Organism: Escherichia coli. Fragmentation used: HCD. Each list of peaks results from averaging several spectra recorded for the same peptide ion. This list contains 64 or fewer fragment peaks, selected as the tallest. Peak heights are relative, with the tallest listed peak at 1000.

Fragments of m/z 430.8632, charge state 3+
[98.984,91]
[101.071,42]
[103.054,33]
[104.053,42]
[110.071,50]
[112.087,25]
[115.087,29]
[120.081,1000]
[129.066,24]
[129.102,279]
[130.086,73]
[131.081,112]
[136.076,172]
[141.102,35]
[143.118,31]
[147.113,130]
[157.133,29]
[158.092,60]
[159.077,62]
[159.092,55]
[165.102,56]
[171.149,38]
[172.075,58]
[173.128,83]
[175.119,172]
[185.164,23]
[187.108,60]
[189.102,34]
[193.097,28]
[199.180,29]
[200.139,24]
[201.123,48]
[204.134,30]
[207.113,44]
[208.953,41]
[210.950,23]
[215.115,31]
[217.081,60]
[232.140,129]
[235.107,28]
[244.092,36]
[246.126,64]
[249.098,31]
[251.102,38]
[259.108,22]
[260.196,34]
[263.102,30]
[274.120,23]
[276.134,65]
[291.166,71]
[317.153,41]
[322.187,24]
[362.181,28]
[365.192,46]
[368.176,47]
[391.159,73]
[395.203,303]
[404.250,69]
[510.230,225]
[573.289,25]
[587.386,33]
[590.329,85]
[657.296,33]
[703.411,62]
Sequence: FQDVGSFDYGR (99%)
Calculated monoisotopic mass: 1289.5677 Da | Intensity explained: 51% | Bonds covered: 7 of 10 | Protein: Outer membrane porin C (ompC, P06996) | Protein's organism: Escherichia coli
Annotated peaks: 101.071 (Imm-Q); 112.087 (Imm-R-NH3); 120.081 (Imm-F); 136.076 (Imm-Y); 158.092 (y1-NH3); 175.119 (y1); 207.113 (int(SF-CO)); 215.115 (y2-NH3); 232.140 (y2); 235.107 (int(SF)); 244.092 (int(QD)); 259.108 (b2-NH3); 263.102 (int(FD)); 276.134 (b2); 391.159 (b3); 395.203 (y3); 510.230 (y4); 657.296 (y5)